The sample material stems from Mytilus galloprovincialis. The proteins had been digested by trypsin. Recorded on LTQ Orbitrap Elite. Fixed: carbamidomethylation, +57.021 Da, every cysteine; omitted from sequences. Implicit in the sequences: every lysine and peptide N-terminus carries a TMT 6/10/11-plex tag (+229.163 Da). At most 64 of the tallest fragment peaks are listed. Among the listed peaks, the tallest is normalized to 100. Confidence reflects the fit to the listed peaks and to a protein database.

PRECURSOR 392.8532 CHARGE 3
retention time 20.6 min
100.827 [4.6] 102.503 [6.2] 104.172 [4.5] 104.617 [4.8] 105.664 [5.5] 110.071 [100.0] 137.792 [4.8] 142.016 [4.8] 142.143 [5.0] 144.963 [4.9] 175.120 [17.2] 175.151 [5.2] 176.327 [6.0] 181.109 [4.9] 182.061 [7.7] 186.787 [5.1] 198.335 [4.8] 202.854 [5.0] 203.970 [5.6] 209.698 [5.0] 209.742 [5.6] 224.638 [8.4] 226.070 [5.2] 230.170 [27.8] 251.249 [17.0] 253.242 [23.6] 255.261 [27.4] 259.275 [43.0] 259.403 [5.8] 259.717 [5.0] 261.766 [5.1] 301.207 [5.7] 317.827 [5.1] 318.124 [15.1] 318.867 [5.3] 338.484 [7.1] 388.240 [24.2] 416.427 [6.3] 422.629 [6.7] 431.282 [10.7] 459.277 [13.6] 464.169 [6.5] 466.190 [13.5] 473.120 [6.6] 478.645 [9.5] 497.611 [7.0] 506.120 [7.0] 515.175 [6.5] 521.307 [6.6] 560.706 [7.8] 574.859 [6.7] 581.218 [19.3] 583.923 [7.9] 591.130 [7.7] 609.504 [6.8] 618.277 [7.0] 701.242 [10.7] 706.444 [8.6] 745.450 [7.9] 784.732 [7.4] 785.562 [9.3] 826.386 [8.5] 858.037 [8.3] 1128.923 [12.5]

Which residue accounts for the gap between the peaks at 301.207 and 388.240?
The separation is 87.033, consistent with serine (S) at residue mass 87.032.

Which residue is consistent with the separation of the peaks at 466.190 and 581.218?
Between the peaks lies a gap of 115.028, matching aspartate (D), for which the residue mass is 115.027.

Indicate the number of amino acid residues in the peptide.
It has 8 residues.

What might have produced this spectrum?
ASAHDMCR, 0.99

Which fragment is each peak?
110.071 is imm. H, 230.170 is whole tag, 388.240 is b2, 581.218 is y4, 175.120 is y1, 318.124 is y2-NH3, 459.277 is b3, 466.190 is y3, 431.282 is a3, 301.207 is b1

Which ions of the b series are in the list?
b1, b2 and b3.

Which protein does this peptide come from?
Histone deacetylase (MGAL_10B043449, A0A8B6E8V8), residues 54 to 61.